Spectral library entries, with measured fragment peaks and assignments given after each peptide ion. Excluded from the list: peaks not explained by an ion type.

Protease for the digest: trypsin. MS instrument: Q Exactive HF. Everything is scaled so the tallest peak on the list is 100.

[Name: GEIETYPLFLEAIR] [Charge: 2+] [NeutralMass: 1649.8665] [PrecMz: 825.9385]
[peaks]
120.08: 26 (imm(F)); 136.08: 15 (imm(Y)); 159.08: 18 (a2)
175.12: 15 (y1); 183.15: 14 (internal PL-CO); 187.07: 30 (b2)
211.14: 17 (internal PL); 215.14: 14 (internal EI-CO); 243.13: 12 (internal EI)
359.24: 13 (y3); 601.36: 11 (y5); 748.42: 12 (y6)
958.57: 100 (y8); 1121.63: 22 (y9); 1222.67: 14 (y10)
Est. probability: 99%